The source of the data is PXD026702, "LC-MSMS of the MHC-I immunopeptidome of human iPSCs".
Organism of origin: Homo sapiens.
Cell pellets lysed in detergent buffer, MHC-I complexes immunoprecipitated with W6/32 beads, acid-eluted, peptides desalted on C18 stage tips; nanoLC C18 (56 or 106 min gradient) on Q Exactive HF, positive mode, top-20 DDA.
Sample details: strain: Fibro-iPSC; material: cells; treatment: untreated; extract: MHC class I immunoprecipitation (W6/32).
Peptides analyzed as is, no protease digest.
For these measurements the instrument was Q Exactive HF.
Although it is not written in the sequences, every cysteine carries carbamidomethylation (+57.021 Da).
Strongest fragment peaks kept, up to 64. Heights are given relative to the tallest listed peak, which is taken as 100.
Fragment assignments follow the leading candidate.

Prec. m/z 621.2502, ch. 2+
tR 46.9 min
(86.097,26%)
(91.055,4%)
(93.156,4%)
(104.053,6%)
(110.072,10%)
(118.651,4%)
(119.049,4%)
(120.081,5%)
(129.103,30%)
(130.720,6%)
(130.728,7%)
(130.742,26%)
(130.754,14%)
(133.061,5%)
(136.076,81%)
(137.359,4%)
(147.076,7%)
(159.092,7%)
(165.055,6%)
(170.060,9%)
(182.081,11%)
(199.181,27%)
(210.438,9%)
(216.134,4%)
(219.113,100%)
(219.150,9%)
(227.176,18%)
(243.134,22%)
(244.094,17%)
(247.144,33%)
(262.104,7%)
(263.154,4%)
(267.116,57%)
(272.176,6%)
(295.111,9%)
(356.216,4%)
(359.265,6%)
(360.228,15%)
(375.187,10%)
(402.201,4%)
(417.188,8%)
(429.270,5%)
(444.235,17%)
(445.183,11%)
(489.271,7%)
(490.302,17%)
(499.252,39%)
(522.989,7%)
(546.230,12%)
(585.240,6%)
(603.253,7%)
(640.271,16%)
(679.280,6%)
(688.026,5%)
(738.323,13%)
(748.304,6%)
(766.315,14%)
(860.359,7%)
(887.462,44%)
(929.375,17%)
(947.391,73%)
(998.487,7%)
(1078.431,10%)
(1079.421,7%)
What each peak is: {"y1 +Y": 182.081, "y5": 640.271, "y7 +GY": 860.359, "y8 +S": 947.391, "y9 +M": 1078.431, "b2 +YM": 295.111, "y8-H2O": 929.375, "a2": 267.116, "int SGYH": 445.183, "imm(M)": 104.053, "imm(H)": 110.072, "imm(Y)": 136.076}
ID: YMSGYHTGYY
Assignment confidence: 99%
Close rivals: none
Chemical formula: C58H72N12O17S | Precursor mass error: -0.1 ppm | Share of listed intensity explained: 31% | Backbone bonds with an ion: 5 of 9 | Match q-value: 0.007 | Measured neutral mass: 1240.486 Da | Order not shown by the fragments: G4-Y5, H6-Y9